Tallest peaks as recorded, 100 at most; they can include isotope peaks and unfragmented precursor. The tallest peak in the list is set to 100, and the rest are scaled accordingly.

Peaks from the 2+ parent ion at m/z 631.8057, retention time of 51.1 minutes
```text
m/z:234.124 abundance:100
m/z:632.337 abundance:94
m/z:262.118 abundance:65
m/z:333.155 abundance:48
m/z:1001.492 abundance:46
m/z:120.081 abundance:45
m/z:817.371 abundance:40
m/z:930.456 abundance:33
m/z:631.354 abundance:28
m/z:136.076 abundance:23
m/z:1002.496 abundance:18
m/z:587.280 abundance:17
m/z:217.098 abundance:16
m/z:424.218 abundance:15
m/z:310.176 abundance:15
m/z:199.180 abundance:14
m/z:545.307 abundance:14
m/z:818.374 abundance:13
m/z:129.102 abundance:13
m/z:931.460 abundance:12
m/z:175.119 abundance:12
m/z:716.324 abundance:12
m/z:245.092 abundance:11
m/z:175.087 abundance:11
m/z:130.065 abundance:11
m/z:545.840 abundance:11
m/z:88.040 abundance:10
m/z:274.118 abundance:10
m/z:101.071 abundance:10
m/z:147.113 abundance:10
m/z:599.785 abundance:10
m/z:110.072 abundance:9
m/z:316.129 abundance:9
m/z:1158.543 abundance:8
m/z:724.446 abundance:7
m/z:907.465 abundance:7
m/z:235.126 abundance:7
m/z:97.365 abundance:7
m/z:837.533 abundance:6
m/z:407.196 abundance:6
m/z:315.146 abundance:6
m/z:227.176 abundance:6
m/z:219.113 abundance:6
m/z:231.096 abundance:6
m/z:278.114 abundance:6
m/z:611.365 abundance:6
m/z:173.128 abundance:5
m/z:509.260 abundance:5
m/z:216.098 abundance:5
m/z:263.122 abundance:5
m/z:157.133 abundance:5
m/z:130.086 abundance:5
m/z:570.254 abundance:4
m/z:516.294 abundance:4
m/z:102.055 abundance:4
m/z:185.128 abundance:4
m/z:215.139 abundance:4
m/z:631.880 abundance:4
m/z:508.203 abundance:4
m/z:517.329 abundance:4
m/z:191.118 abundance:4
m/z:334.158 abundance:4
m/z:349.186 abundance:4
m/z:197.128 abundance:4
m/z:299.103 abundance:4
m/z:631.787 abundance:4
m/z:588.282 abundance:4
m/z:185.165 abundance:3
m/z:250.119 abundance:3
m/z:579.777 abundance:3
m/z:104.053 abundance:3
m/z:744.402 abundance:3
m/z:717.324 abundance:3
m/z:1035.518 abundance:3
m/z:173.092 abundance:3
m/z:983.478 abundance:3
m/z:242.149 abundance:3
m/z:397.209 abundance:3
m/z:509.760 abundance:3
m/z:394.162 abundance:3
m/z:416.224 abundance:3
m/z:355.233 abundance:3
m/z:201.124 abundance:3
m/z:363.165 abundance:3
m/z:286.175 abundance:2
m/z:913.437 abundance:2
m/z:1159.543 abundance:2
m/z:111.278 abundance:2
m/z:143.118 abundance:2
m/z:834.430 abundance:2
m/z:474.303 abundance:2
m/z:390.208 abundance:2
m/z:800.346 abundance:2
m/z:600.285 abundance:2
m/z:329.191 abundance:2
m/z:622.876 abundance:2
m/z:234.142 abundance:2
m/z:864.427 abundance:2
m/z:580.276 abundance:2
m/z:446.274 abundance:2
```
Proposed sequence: NFALTEYNYK
Probability: 99%
PTMs: none
Molecular formula: C59H83N13O18
Calculated mass: 1261.5979 Da
Mass error: -0.8 ppm
Backbone bonds with an ion: 8 of 9
Species: Paracoccus denitrificans
Neutral mass: 1261.597 Da
Stretches of unproven order: N1-F2
Matched peaks:
102.055 immonium E
120.081 immonium F
129.102 y1-H2O
130.086 y1-NH3
136.076 immonium Y
147.113 y1
157.133 internal-AL-CO
185.128 internal-AL
191.118 internal-FA-CO
197.128 internal-LT-H2O
215.139 internal-LT
219.113 internal-FA
231.096 internal-TE
234.124 a2
235.126 a2 isotope
245.092 b2-NH3
250.119 internal-YN-CO
262.118 b2
263.122 b2 isotope
278.114 internal-YN
286.175 internal-ALT
310.176 y2
315.146 b3-H2O
316.129 b3-NH3
333.155 b3
334.158 b3 isotope
394.162 internal-TEY
407.196 y3-NH3
424.218 y3
508.203 internal-TEYN
570.254 y4-NH3
587.280 y4
588.282 y4 isotope
716.324 y5
717.324 y5 isotope
800.346 y6-NH3
817.371 y6
818.374 y6 isotope
913.437 y7-NH3
930.456 y7
931.460 y7 isotope
983.478 y8-H2O
1001.492 y8
1002.496 y8 isotope
Likely co-fragmented peptide: ATGPVLLHVVTR [z=2] - b2 173.092, y1 175.119, y4 474.303, y5 611.365, y6 724.446, y7 837.533

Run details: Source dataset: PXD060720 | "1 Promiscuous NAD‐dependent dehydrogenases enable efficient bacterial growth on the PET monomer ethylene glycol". Organism: Paracoccus denitrificans SD1. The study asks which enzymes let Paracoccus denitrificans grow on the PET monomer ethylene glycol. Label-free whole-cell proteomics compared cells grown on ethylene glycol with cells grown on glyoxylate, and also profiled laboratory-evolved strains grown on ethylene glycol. Sample conditions: material: cells. Digest: trypsin. For these measurements the instrument was Orbitrap Exploris 480 and fragmentation was done by HCD.